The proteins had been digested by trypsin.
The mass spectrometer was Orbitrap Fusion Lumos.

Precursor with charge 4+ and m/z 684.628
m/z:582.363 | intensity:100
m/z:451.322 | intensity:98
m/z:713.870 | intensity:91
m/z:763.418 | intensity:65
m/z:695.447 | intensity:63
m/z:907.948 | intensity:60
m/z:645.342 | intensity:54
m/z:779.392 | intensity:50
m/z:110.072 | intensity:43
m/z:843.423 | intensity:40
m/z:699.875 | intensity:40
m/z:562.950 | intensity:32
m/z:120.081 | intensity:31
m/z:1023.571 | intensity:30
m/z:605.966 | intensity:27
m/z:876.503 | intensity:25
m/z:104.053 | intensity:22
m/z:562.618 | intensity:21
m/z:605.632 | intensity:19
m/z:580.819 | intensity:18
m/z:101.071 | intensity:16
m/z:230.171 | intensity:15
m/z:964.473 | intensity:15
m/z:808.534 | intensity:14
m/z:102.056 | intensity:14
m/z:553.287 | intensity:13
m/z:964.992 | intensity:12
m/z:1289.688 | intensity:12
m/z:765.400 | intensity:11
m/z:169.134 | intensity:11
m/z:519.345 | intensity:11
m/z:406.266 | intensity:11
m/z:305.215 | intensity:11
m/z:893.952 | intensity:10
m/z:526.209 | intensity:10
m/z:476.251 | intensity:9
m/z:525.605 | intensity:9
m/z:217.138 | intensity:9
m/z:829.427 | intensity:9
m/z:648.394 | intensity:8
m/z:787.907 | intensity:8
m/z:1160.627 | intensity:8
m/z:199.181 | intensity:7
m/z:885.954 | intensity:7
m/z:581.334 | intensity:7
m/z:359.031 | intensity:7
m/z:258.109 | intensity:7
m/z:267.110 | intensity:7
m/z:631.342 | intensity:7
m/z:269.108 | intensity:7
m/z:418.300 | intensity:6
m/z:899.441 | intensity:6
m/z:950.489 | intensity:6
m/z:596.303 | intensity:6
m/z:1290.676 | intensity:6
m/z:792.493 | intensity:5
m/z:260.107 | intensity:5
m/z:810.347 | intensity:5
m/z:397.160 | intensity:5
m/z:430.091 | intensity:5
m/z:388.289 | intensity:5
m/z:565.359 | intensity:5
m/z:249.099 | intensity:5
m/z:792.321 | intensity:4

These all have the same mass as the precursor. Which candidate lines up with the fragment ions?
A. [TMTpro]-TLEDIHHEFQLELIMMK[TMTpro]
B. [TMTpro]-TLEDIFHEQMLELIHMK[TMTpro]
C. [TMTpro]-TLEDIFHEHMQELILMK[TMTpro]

C

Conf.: very high, 99%
Peak annotations: 451.322 is y1, 582.363 is y2, 695.447 is y3, 808.534 is y4, 406.266 is b1, 519.345 is b2, 648.394 is b3, 763.418 is b4, 876.503 is b5, 1023.571 is b6, 1160.627 is b7, 580.819 is b7^2, 1289.688 is b8, 645.342 is b8^2, 713.870 is b9^2, 476.251 is b9^3, 779.392 is b10^2, 843.423 is b11^2, 562.618 is b11^3, 907.948 is b12^2, 605.632 is b12^3, 964.473 is b13^2, 899.441 is b12-NH3^2, 249.099 is internal HE-H2O, 258.109 is internal QE, 260.107 is internal MQ, 267.110 is internal HE, 269.108 is internal HM, 526.209 is internal EHMQ, 101.071 is immonium Q, 102.056 is immonium E, 104.053 is immonium M, 110.072 is immonium H, 120.081 is immonium F, 305.215 is cleaved tag, 562.950 is b11^3 M+1, 605.966 is b12^3 M+1